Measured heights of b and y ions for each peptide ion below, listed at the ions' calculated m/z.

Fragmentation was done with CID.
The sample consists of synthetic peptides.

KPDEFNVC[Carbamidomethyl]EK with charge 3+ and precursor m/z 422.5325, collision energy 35
[
147.113, int 7 y1
171.095, int 3 b3 2+
218.597, int 5 y3 2+
226.155, int 8 b2
235.616, int 3 b4 2+
268.131, int 15 y4 2+
276.155, int 12 y2
309.150, int 16 b5 2+
325.152, int 25 y5 2+
341.182, int 4 b3
366.172, int 73 b6 2+
398.687, int 12 y6 2+
436.186, int 100 y3
463.208, int 2 y7 2+
470.225, int 38 b4
495.721, int 7 b8 2+
520.721, int 3 y8 2+
535.254, int 55 y4
560.242, int 12 b9 2+
569.248, int 10 y9 2+
617.293, int 21 b5
649.297, int 22 y5
731.336, int 32 b6
796.366, int 1 y6
830.404, int 2 b7
990.435, int 1 b8
]

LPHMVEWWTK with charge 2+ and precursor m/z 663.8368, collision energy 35
[
211.144, int 1 b2
248.160, int 1 y2
289.660, int 1 b5 2+
348.203, int 1 b3
354.181, int 1 b6 2+
375.184, int 1 y5 2+
434.240, int 1 y3
447.221, int 1 b7 2+
479.243, int 1 b4
490.239, int 1 y7 2+
540.260, int 1 b8 2+
558.768, int 100 y8 2+
578.312, int 1 b5
590.784, int 1 b9 2+
607.295, int 7 y9 2+
620.319, int 4 y4
707.354, int 1 b6
749.362, int 2 y5
848.430, int 6 y6
893.434, int 1 b7
979.471, int 4 y7
1079.513, int 1 b8
1116.530, int 2 y8
1180.561, int 1 b9
]

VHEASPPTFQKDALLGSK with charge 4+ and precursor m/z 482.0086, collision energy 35
[
146.087, int 1 y3 2+
147.113, int 2 y1
202.629, int 6 y4 2+
219.111, int 1 b4 2+
234.145, int 2 y2
237.135, int 24 b2
259.171, int 3 y5 2+
262.627, int 23 b5 2+
291.166, int 34 y3
294.689, int 1 y6 2+
311.153, int 30 b6 2+
320.522, int 1 y9 3+
352.203, int 5 y7 2+
359.680, int 4 b7 2+
366.177, int 7 b3
369.545, int 2 y10 3+
403.228, int 2 y11 3+
404.250, int 38 y4
408.212, int 3 b11 3+
410.203, int 4 b8 2+
416.250, int 2 y8 2+
435.578, int 2 y12 3+
437.214, int 12 b4
446.554, int 3 b12 3+
467.929, int 72 y13 3+
470.233, int 35 b13 3+
480.280, int 1 y9 2+
483.738, int 1 b9 2+
496.940, int 2 y14 3+
507.928, int 4 b14 3+
517.334, int 12 y5
520.619, int 1 y15 3+
524.246, int 100 b5
545.623, int 21 b15 3+
553.814, int 9 y10 2+
564.630, int 2 b16 3+
588.372, int 10 y6
593.641, int 7 b17 3+
604.338, int 18 y11 2+
609.320, int 21 y17 3+
611.814, int 1 b11 2+
621.299, int 4 b6
652.864, int 32 y12 2+
701.390, int 13 y13 2+
703.398, int 5 y7
704.846, int 8 b13 2+
718.352, int 1 b7
761.388, int 17 b14 2+
780.425, int 1 y15 2+
819.400, int 1 b8
831.493, int 3 y8
844.946, int 1 y16 2+
846.441, int 1 b16 2+
889.957, int 1 b17 2+
959.552, int 1 y9
1094.526, int 1 b10
1106.620, int 1 y10
]

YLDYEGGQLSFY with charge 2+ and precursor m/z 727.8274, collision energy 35
[
277.155, int 5 b2
329.150, int 59 y2
392.182, int 22 b3
416.182, int 41 y3
529.266, int 45 y4
555.245, int 50 b4
657.324, int 14 y5
684.288, int 77 b5
714.346, int 12 y6
741.309, int 8 b6
771.367, int 73 y7
798.330, int 12 b7
900.410, int 49 y8
926.389, int 63 b8
1039.473, int 100 b9
1063.473, int 16 y9
1126.505, int 68 b10
1178.500, int 2 y10
1273.573, int 74 b11
1291.584, int 1 y11
]

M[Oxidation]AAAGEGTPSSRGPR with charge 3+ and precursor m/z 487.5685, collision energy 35
[
165.100, int 1 y3 2+
175.119, int 1 y1
219.080, int 43 b2
243.151, int 1 y4 2+
272.172, int 2 y2
286.667, int 1 y5 2+
290.117, int 28 b3
329.193, int 1 y3
330.183, int 1 y6 2+
361.154, int 16 b4
378.709, int 7 y7 2+
418.175, int 1 b5
429.233, int 4 y8 2+
457.744, int 23 y9 2+
522.265, int 14 y10 2+
547.218, int 3 b6
550.776, int 69 y11 2+
566.756, int 1 b12 2+
572.326, int 1 y5
586.294, int 93 y12 2+
595.267, int 1 b13 2+
604.240, int 1 b7
621.813, int 100 y13 2+
657.331, int 26 y14 2+
659.358, int 1 y6
705.287, int 1 b8
756.411, int 1 y7
857.459, int 1 y8
914.480, int 1 y9
]

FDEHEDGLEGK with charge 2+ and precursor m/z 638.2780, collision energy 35
[
204.134, int 25 y2
252.145, int 1 y5 2+
263.103, int 13 b2
329.627, int 1 b5 2+
333.177, int 14 y3
374.180, int 4 y7 2+
387.140, int 1 b6 2+
392.145, int 6 b3
442.709, int 51 y8 2+
446.261, int 4 y4
472.193, int 1 b8 2+
503.282, int 61 y5
507.230, int 100 y9 2+
529.204, int 22 b4
564.744, int 45 y10 2+
565.225, int 45 b10 2+
618.309, int 50 y6
658.247, int 23 b5
747.352, int 86 y7
773.274, int 50 b6
830.295, int 6 b7
884.411, int 64 y8
943.379, int 32 b8
1013.453, int 16 y9
1072.422, int 85 b9
1128.480, int 4 y10
1129.443, int 18 b10
]

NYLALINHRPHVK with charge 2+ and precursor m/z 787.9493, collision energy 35
[
246.181, int 2 y2
278.114, int 9 b2
383.240, int 2 y3
387.230, int 1 y6 2+
391.198, int 33 b3
444.252, int 2 y7 2+
462.235, int 29 b4
470.256, int 2 b8 2+
480.293, int 50 y4
500.794, int 2 y8 2+
548.307, int 6 b9 2+
557.336, int 9 y9 2+
575.319, int 26 b5
592.854, int 18 y10 2+
596.833, int 1 b10 2+
636.394, int 34 y5
649.396, int 27 y11 2+
665.362, int 45 b11 2+
688.403, int 10 b6
714.897, int 89 b12 2+
730.928, int 7 y12 2+
773.453, int 37 y6
802.446, int 3 b7
887.496, int 75 y7
939.505, int 19 b8
1000.580, int 55 y8
1095.606, int 100 b9
1113.664, int 31 y9
1184.701, int 34 y10
1192.659, int 2 b10
1297.785, int 7 y11
1329.717, int 4 b11
1428.786, int 1 b12
]

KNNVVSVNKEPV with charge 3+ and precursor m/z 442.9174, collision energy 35
[
179.098, int 1 b3 2+
215.139, int 30 y2
228.632, int 2 b4 2+
243.145, int 1 b2
278.166, int 42 b5 2+
293.663, int 6 y5 2+
321.682, int 12 b6 2+
343.198, int 19 y6 2+
344.182, int 4 y3
357.188, int 8 b3
371.216, int 13 b7 2+
386.714, int 50 y7 2+
428.238, int 9 b8 2+
436.248, int 3 y8 2+
456.257, int 48 b4
472.277, int 6 y4
492.285, int 6 b9 2+
542.803, int 1 y10 2+
555.325, int 34 b5
556.807, int 100 b10 2+
586.320, int 66 y5
599.825, int 1 y11 2+
605.333, int 47 b11 2+
642.357, int 15 b6
685.388, int 9 y6
741.425, int 3 b7
772.420, int 54 y7
855.468, int 1 b8
871.488, int 1 y8
]

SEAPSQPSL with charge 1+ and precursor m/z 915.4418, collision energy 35
[
288.119, int 1 b3
316.187, int 5 y3
385.172, int 2 b4
444.245, int 3 y4
472.204, int 1 b5
531.277, int 1 y5
600.262, int 100 b6
628.330, int 96 y6
697.315, int 4 b7
699.367, int 53 y7
784.347, int 9 b8
828.410, int 1 y8
]

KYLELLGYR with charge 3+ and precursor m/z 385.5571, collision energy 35
[
169.595, int 1 y2 2+
175.119, int 4 y1
198.106, int 3 y3 2+
203.128, int 1 b3 2+
254.648, int 28 y4 2+
267.650, int 1 b4 2+
292.166, int 1 b2
311.190, int 6 y5 2+
324.192, int 8 b5 2+
338.182, int 8 y2
375.711, int 1 y6 2+
395.204, int 100 y3
405.250, int 2 b3
409.245, int 10 b7 2+
432.253, int 1 y7 2+
490.776, int 1 b8 2+
508.288, int 17 y4
513.785, int 2 y8 2+
534.292, int 16 b4
621.372, int 1 y5
647.376, int 66 b5
750.414, int 1 y6
760.460, int 2 b6
817.482, int 1 b7
]